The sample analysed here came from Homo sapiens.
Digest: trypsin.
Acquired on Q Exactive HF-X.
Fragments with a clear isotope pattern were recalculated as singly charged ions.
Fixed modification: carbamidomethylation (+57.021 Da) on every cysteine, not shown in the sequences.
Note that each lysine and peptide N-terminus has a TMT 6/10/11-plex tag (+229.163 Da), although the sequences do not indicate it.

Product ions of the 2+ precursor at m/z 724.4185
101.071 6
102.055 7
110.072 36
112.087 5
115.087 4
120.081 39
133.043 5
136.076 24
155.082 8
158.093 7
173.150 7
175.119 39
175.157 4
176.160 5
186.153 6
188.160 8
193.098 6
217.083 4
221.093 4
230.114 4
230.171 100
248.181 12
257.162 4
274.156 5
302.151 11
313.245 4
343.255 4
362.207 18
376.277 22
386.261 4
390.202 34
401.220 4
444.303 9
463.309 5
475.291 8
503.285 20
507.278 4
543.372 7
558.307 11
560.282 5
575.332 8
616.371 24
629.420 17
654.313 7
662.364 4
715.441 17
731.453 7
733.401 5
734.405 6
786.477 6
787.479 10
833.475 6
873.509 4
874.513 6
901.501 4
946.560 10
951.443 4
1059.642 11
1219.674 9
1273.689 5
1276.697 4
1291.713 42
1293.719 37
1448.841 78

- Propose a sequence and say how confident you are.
  * CILVASPGFVR 99%

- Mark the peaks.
  175.119 (y1), 575.332 (y5), 662.364 (y6), 733.401 (y7), 390.202 (b1), 503.285 (b2), 616.371 (b3), 715.441 (b4), 786.477 (b5), 873.509 (b6), 158.093 (y1-NH3), 257.162 (y2-NH3), 558.307 (y5-NH3), 362.207 (a1), 475.291 (a2), 302.151 (int. PGF), 401.220 (int. PGFV), 112.087 (immonium R-NH3), 120.081 (immonium F), 133.043 (immonium C(cam)), 230.171 (whole tag)

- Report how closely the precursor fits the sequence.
  Taking 724.4183 as the calculated m/z, the error equals +0.3 ppm.

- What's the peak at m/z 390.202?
  Assignment for m/z 390.202: b1, i.e. the first residue (C), charge 1+.

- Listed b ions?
  b1, b2, b3, b4, b5 and b6.